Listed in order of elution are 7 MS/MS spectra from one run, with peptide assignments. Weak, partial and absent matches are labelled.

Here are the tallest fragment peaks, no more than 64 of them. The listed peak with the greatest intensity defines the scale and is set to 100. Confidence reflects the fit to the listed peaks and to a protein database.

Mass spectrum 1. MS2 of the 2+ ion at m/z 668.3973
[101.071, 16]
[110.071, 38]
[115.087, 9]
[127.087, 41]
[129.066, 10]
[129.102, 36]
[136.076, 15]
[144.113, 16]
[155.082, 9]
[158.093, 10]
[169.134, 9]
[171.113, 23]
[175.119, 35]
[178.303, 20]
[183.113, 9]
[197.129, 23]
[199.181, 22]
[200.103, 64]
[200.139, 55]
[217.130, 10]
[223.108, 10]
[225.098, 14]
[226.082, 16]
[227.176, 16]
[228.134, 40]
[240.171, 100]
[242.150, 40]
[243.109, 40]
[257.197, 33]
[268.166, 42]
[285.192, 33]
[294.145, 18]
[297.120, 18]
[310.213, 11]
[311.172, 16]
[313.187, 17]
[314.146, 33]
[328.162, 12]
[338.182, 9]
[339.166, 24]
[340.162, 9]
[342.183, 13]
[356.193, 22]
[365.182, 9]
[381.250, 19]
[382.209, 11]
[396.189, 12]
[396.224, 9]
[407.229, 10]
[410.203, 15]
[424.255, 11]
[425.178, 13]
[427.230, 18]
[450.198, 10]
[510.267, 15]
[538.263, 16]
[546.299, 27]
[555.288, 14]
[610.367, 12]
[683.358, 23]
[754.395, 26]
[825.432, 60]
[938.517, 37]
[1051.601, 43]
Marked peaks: y8 at 825.432, y10 at 1051.601, b2-NH3 at 268.166, H immonium at 110.071, y9 at 938.517, y1 at 175.119, b2 at 285.192, a2 at 257.197, y5 at 546.299, y7 at 754.395, y6 at 683.358, b3-NH3 at 381.250, a1 at 144.113, y6++ at 342.183, y1-NH3 at 158.093
Suggested sequence: K[Carbamyl]ILIAAHGNSLR
Confidence: 65%
Lower-ranked matches: [Carbamyl]-KILIAAHGNSLR (confidence 5%); none of these (confidence 30%)
These differ only in where the modification sits.
Measured neutral mass: 1334.780 Da

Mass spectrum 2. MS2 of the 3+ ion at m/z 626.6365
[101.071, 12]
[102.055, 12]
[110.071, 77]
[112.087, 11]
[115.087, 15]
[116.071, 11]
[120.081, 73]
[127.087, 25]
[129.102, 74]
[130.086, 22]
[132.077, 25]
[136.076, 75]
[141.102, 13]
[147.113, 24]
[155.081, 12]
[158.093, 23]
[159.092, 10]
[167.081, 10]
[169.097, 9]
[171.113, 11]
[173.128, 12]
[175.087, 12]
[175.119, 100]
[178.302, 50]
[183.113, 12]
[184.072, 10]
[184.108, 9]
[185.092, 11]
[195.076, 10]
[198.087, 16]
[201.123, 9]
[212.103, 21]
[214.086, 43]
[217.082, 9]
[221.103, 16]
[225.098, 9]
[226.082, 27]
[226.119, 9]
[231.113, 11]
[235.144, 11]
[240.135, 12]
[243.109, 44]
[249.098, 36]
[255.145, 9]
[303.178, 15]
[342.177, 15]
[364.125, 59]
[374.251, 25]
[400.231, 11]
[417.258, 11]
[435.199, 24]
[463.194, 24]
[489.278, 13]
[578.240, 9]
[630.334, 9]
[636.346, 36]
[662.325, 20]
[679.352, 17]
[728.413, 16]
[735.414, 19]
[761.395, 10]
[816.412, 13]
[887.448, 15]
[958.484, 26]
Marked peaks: -
Suggested sequence: unknown
Measured neutral mass: 1876.888 Da

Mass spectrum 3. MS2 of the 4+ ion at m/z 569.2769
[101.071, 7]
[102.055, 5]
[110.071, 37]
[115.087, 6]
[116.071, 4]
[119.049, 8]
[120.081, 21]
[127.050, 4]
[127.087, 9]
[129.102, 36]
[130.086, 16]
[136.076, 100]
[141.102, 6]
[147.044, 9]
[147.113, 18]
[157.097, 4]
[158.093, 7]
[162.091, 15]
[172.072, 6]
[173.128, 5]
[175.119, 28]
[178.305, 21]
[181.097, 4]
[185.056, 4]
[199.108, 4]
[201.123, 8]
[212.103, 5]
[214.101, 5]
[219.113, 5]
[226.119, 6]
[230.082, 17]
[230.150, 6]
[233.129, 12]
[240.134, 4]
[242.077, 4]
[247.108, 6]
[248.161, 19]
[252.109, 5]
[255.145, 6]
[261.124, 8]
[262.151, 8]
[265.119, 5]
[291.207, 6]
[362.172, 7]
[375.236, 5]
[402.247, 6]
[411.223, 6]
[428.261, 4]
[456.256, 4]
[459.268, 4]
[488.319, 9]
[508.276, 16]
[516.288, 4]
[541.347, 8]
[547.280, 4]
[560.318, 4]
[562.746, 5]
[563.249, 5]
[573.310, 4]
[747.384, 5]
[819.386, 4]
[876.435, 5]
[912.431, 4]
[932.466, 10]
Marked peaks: Y immonium at 136.076, H immonium at 110.071, y1 at 175.119, y1-NH3 at 158.093, Q immonium at 101.071, y4 at 402.247, b2 at 172.072, b10++ isotope at 563.249, b10++ at 562.746, y5 at 459.268, y7 at 573.310, y6 at 516.288
Suggested sequence: GNVDGRWSHDLYQGGGGGGGGLR picked at isotope +2
Confidence: 85%
Lower-ranked matches: none of these (confidence 15%)
Elemental formula: C95H142N34O32 | Calculated mass: 2271.0529 Da | Intensity explained: 33% | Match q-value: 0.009 | Source protein: RRM domain-containing protein (O3P69_005389, A0AAW0UC70) | Measured neutral mass: 2273.078 Da (M+2 peak)

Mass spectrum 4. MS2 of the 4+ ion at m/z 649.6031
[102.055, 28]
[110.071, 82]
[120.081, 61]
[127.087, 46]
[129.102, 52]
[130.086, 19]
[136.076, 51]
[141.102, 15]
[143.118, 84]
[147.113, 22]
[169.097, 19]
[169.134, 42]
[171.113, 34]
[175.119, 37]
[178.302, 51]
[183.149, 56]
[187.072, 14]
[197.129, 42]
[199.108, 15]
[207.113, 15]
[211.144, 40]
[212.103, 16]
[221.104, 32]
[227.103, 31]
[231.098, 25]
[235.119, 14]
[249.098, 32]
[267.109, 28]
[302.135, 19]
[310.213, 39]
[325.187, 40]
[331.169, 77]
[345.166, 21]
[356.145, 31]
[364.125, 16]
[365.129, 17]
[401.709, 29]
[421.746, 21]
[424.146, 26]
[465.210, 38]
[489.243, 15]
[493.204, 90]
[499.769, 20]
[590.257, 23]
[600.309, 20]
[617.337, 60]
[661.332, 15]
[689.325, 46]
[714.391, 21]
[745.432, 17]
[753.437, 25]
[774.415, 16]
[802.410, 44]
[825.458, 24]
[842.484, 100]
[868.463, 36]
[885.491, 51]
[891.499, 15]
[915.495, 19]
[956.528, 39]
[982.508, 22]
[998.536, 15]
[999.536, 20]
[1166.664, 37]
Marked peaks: -
Suggested sequence: no confident match
Measured neutral mass: 2594.383 Da

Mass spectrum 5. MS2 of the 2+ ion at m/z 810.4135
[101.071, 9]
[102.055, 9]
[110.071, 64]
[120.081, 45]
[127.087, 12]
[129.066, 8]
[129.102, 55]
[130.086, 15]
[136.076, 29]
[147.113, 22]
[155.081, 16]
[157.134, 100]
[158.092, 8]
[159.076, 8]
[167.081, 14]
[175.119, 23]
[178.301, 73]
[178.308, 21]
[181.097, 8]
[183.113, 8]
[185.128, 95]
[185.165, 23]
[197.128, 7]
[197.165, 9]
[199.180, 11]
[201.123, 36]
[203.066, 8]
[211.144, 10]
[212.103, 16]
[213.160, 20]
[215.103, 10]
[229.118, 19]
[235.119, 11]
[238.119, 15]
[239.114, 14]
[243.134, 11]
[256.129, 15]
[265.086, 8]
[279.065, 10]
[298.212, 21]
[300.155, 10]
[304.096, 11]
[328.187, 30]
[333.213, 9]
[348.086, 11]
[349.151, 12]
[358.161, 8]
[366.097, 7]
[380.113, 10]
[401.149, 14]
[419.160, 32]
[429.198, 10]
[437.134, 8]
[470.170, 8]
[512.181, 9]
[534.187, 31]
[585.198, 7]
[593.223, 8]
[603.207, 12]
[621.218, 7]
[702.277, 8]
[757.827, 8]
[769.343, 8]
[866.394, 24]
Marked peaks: a2 at 157.134, b2 at 185.128, y1-H2O at 129.102, int PGTM[Dioxidation] at 419.160, int PGTM[Dioxidation]D at 534.187, int LVD at 328.187, y8 at 866.394, y1 at 147.113, b3 at 298.212, int PGT-H2O at 238.119, int PGT at 256.129, y1-NH3 at 130.086, int M[Dioxidation]DS-H2O at 348.086, int TM[Dioxidation]D at 380.113, y3 at 333.213, E immonium at 102.055, y7 at 769.343, int DLE at 358.161, int GTM[Dioxidation]D at 437.134, int M[Dioxidation]DS at 366.097, int PGTM[Dioxidation]DS at 621.218
Suggested sequence: AILVDLEPGTM[Dioxidation]DSVK
Confidence: 40%
Lower-ranked matches: none of these (confidence 60%)
Measured neutral mass: 1618.812 Da

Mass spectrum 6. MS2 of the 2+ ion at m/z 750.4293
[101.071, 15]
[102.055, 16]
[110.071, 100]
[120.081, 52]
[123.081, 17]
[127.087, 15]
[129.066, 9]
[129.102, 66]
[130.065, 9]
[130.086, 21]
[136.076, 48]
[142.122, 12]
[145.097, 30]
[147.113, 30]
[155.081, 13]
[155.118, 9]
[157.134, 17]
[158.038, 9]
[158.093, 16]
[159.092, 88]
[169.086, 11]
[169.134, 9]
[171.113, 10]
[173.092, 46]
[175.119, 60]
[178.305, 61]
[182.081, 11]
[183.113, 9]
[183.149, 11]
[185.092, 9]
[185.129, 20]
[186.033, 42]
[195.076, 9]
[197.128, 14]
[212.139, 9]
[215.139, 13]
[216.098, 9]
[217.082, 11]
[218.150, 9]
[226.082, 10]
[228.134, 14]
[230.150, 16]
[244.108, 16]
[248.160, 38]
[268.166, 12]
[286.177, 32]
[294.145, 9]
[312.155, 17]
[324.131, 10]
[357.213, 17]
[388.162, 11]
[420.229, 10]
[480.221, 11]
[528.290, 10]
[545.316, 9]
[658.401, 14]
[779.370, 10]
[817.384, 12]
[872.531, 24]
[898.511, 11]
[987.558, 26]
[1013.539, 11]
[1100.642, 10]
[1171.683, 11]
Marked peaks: -
Suggested sequence: unidentified
Measured neutral mass: 1498.844 Da

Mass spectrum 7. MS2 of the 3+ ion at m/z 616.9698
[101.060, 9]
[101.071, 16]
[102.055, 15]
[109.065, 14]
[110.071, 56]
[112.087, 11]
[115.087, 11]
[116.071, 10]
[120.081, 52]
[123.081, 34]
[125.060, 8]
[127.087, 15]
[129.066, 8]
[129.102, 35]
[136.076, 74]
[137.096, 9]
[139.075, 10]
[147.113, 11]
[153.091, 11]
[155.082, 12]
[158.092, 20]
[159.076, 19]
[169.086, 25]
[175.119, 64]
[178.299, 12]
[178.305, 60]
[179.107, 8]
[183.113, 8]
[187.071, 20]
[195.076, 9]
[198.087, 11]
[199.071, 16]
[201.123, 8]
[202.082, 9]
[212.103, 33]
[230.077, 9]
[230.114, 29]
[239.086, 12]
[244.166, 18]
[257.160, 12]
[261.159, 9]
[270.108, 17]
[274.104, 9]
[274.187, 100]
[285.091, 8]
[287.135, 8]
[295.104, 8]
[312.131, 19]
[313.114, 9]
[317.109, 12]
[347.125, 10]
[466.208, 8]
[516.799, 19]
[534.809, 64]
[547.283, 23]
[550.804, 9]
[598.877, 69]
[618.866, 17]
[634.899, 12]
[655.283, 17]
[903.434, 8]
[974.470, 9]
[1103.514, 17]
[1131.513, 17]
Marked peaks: y2 at 274.187, Y immonium at 136.076, y1 at 175.119, int ATG-H2O at 212.103, int ATG at 230.114, y5 at 547.283, y1-NH3 at 158.092, a9 at 1103.514, b5 at 655.283, b9 at 1131.513, E immonium at 102.055, y2-NH3 at 257.160, R-NH3 immonium at 112.087, int TGD at 274.104
Suggested sequence: GDYYRYLAEVATGDVR picked at isotope +1
Confidence: 75%
Lower-ranked matches: none of these (confidence 25%)
Measured neutral mass: 1847.888 Da (M+1 peak)

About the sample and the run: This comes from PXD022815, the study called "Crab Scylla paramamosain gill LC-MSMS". Material from Scylla paramamosain was analysed. Proteins were cut into peptides with trypsin. Fragment spectra were generated by HCD and measured on Orbitrap Fusion Lumos.